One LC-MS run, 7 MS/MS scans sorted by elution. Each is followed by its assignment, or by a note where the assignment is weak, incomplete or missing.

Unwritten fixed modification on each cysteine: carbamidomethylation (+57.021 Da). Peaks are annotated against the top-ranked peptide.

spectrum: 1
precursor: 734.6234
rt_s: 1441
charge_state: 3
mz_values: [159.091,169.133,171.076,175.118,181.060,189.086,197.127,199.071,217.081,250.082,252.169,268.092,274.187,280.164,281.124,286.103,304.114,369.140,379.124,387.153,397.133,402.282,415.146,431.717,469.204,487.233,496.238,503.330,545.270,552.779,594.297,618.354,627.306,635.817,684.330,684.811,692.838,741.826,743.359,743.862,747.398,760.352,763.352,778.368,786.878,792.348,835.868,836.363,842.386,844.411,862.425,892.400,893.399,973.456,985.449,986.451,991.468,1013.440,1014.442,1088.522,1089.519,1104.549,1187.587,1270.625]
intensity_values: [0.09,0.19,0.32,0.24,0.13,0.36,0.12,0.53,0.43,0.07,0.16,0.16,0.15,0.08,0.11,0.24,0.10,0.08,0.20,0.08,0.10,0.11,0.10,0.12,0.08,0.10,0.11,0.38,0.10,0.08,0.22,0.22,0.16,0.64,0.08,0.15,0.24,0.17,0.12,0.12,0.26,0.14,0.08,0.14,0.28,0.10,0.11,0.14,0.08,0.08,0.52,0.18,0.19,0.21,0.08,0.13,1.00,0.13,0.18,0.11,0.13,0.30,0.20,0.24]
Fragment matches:
- 175.118: y1 +R
- 274.187: y2 +V
- 402.282: y3 +K
- 503.330: y4 +T
- 252.169: y4^2+
- 618.354: y5 +D
- 747.398: y6 +E
- 862.425: y7 +D
- 431.717: y7^2+
- 991.468: y8 +E
- 496.238: y8^2+
- 1104.549: y9 +I
- 552.779: y9^2+
- 217.081: b2 +ES
- 304.114: b3 +S
- 844.411: y7-18
- 973.456: y8-18
- 487.233: y8-18^2+
- 1187.587: y10-98
- 594.297: y10-98^2+
- 684.811: y11-98^2+
- 741.826: y12-98^2+
- 792.348: y13-98^2+
- 835.868: y14-98^2+
- 199.071: b2-18
- 286.103: b3-18
- 415.146: b4-18
- 189.086: a2
- 836.363: y14-98^2+ isotope
First choice: ESSESTNT(+79.97)T(+79.97)IEDEDTKVR via the M+1 peak
Estimated probability: 95%
Not ruled out: none in contention

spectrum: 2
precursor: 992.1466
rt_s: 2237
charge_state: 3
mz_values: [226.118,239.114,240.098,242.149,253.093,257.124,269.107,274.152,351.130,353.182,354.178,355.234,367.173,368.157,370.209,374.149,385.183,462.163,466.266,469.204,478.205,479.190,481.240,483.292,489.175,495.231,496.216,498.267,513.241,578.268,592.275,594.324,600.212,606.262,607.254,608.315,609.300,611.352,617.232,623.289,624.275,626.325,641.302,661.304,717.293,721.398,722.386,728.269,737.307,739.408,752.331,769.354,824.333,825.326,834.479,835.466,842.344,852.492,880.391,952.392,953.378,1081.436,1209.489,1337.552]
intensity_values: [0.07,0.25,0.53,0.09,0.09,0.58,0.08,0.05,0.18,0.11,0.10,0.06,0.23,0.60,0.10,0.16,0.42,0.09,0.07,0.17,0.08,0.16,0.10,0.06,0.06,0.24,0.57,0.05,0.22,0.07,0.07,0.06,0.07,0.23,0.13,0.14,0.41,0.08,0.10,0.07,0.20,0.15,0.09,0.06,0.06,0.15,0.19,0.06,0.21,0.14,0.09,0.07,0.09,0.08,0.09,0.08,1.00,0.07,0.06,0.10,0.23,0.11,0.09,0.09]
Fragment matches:
- 374.149: y3 +HMS
- 489.175: y4 +N(+0.98)
- 617.232: y5 +Q
- 842.344: y7 +PQ
- 257.124: b2 +QQ
- 385.183: b3 +Q
- 513.241: b4 +Q
- 626.325: b5 +L
- 739.408: b6 +L
- 852.492: b7 +I
- 600.212: y5-17
- 728.269: y6-17
- 824.333: y7-18
- 825.326: y7-17
- 952.392: y8-18
- 953.378: y8-17
- 1081.436: y9-17
- 1209.489: y10-17
- 1337.552: y11-17
- 239.114: b2-18
- 240.098: b2-17
- 367.173: b3-18
- 368.157: b3-17
- 495.231: b4-18
- 496.216: b4-17
- 608.315: b5-18
- 609.300: b5-17
- 721.398: b6-18
- 722.386: b6-17
- 834.479: b7-18
- 835.466: b7-17
- 226.118: internal QP
- 242.149: internal QL
- 253.093: internal N(+0.98)H
- 269.107: internal HM
- 354.178: internal QQP
- 355.234: internal QLL
- 370.209: internal QQL
- 469.204: internal PQQN(+0.98)
- 483.292: internal QQLL
- 498.267: internal QQQL
- 606.262: internal PQQN(+0.98)H
- 737.307: internal PQQN(+0.98)HM
First choice: QQQQLLIQQQQQQQQQQPQQN(+0.98)HMS
Estimated probability: 90%
Not ruled out: none in contention

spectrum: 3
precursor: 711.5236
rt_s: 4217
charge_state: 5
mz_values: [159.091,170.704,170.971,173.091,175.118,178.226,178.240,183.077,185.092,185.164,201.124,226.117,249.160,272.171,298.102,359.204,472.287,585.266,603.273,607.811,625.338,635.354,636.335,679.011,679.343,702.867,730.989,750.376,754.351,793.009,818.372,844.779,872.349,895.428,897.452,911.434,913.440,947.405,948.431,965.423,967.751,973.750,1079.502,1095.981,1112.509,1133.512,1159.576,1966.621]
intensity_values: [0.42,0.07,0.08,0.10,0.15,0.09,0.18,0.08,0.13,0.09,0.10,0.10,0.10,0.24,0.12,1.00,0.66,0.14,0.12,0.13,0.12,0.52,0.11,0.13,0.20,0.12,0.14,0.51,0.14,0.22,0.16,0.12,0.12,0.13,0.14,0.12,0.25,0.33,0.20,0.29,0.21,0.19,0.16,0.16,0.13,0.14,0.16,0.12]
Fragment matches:
- 175.118: y1 +R
- 272.171: y2 +P
- 359.204: y3 +S
- 472.287: y4 +I
- 635.354: y5 +Y
- 750.376: y6 +D
- 913.440: y7 +Y
- 1133.512: y9 +GY
- 965.423: b9
- 895.428: y7-18
- 183.077: b2-18
- 603.273: b5-18
- 818.372: b8-18
- 947.405: b9-18
- 173.091: a2
- 185.092: internal SP
- 201.124: internal IS
- 159.091: W immonium
First choice: EAEKYSGAELVWCQEEHKNMGYYDYISPR via the M+1 peak
Estimated probability: 50%
Not ruled out: EAEKYSGAELVWCQEEHKN(+0.98)MGYYDYISPR (35%); another sequence or form (15%)

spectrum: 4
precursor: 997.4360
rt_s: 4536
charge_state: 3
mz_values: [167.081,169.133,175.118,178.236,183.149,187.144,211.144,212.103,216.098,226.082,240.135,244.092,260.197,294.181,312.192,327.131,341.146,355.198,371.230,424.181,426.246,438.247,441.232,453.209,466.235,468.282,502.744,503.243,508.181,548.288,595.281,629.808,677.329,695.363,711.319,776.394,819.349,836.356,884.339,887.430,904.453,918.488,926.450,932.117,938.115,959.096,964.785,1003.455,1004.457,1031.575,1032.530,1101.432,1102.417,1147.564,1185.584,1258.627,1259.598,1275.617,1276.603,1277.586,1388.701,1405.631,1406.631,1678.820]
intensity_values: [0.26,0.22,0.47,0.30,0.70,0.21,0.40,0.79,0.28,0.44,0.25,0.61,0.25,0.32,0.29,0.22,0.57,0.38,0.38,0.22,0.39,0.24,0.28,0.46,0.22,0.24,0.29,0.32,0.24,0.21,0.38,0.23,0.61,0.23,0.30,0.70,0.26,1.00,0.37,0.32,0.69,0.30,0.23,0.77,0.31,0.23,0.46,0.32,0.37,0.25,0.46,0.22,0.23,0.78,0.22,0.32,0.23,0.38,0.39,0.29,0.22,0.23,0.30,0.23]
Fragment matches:
- 175.118: y1 +R
- 548.288: y4 +MLE
- 677.329: y5 +E
- 776.394: y6 +V
- 904.453: y7 +Q
- 1147.564: y9 +DK
- 1275.617: y10 +Q
- 1388.701: y11 +L
- 887.430: y7-17
- 1258.627: y10-17
- 629.808: y10-17^2+
- 426.246: b4-98
- 1101.432: b9-98
First choice: SRS(+79.97)LSESY(+79.97)ELSSDLQDKQVEMLER via the M+1 peak
Estimated probability: 20%
Not ruled out: SRS(+79.97)LSES(+79.97)YELSSDLQDKQVEMLER via the M+1 peak (15%); SRS(+79.97)LS(+79.97)ESYELSSDLQDKQVEMLER via the M+1 peak (15%); S(+79.97)RSLSESY(+79.97)ELSSDLQDKQVEMLER via the M+1 peak (5%); another sequence or form (45%)

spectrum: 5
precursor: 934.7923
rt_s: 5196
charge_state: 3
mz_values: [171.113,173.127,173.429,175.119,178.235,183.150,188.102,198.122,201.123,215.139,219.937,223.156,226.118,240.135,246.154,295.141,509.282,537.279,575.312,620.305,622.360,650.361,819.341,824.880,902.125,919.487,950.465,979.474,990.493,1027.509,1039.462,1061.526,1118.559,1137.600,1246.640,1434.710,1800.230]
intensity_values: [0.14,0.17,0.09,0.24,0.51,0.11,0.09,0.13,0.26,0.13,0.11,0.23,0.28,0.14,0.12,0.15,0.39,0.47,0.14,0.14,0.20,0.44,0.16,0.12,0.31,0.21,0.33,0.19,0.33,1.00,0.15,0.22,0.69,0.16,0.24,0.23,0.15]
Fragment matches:
- 175.119: y1 +R
- 575.312: y5
- 990.493: y10
- 1061.526: y11 +A
- 1118.559: y12 +G
- 1246.640: y13 +K
- 1434.710: y15 +GM
- 201.123: b2 +SL
- 537.279: b5 +AQH
- 650.361: b6 +I
- 950.465: y20-98^2+
- 1027.509: y22-98^2+
- 173.127: a2
- 509.282: a5
- 622.360: a6
- 215.139: internal LT
First choice: SLAQHIPGPGS(+79.97)IEGMKGAAGGVMGELTR via the M+1 peak
Estimated probability: 90%
Not ruled out: none in contention

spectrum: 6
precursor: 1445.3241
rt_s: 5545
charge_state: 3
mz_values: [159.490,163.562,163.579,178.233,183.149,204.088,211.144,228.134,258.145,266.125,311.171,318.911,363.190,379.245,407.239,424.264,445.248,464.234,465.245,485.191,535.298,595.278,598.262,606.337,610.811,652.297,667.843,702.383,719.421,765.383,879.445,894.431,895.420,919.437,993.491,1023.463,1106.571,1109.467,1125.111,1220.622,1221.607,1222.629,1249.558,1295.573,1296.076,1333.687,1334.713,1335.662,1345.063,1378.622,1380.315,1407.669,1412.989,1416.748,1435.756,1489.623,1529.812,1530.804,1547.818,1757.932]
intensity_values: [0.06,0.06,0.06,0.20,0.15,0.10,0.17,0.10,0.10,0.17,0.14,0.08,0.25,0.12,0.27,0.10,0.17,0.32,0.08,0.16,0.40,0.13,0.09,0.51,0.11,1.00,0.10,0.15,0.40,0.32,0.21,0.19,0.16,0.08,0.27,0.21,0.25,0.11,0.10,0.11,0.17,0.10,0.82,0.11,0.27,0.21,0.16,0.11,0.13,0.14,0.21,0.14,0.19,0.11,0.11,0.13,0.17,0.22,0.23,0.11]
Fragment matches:
- 363.190: y3 +SEK
- 464.234: y4 +T
- 595.278: y5 +M
- 652.297: y6 +G
- 765.383: y7 +I
- 894.431: y8 +E
- 1023.463: y9 +E
- 1249.558: y11 +PE
- 1378.622: y12 +E
- 407.239: b4
- 535.298: b5 +Q
- 606.337: b6 +A
- 719.421: b7 +I
- 879.445: b8 +C
- 993.491: b9 +N
- 1106.571: b10 +L
- 1220.622: b11 +N
- 610.811: b11^2+
- 1333.687: b12 +I
- 1547.818: b14 +TL
- 1125.111: b20^2+
- 258.145: y2-18
- 1489.623: y13-17
- 702.383: b7-17
- 1416.748: b13-18
- 1529.812: b14-18
- 1530.804: b14-17
- 379.245: a4
- 183.149: internal LP-28
- 211.144: internal LP
- 228.134: internal NL
- 266.125: internal HQ
- 445.248: internal PIYA
- 485.191: internal EPEE
First choice: GLVHQAICNLNITLPIYAKES(+79.97)ES(+79.97)DQEPEEEIGMTSEK via the M+1 peak
Estimated probability: 65%
Not ruled out: GLVHQAICNLNITLPIY(+79.97)AKES(+79.97)ESDQEPEEEIGMTSEK via the M+1 peak (10%); GLVHQAICNLNITLPIY(+79.97)AKESES(+79.97)DQEPEEEIGMTSEK via the M+1 peak (10%); GLVHQAICNLNITLPIYAKES(+79.97)ES(+79.97)DQ(+0.98)EPEEEIGMTSEK (10%)

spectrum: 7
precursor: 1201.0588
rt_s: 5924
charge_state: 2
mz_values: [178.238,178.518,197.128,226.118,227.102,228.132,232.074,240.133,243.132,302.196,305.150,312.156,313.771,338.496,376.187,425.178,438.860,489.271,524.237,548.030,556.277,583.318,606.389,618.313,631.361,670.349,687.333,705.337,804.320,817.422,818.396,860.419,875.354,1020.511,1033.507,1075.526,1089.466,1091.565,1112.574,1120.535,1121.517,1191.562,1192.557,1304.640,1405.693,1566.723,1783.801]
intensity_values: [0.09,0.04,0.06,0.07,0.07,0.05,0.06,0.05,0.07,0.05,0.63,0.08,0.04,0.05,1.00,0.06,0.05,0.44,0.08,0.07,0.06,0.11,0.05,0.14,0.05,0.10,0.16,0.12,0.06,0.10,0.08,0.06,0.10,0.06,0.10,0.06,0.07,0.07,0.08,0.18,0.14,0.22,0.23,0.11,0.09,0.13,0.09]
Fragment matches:
- 583.318: y5
- 670.349: y6 +S
- 817.422: y7 +F
- 1033.507: y9 +SE
- 1120.535: y10 +S
- 1191.562: y11 +A
- 1304.640: y12 +L
- 1405.693: y13 +T
- 1783.801: y16 +SMC
- 305.150: b2 +(+27.99)-YL
- 376.187: b3 +A
- 489.271: b4 +L
- 618.313: b5 +E
- 705.337: b6 +S
- 687.333: b6-18
- 1192.557: precursor-17^2+
- 243.132: internal LE
- 425.178: internal SHEA
First choice: (+27.99)-YLALESMCTLASSEFSHEAVK
Estimated probability: 90%
Not ruled out: none in contention

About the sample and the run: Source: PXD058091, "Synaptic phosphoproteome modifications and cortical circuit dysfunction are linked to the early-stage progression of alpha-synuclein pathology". The sample comes from Mus musculus. Sample conditions: strain: C57; material: sensorimotor cortex homogenate; treatment: alpha-synuclein preformed fibrils; time: 3 months post-injection; extract: phosphopeptide enrichment (PolyMAC). The sample was digested using trypsin. Instrument = Orbitrap Fusion Lumos; fragmentation = HCD.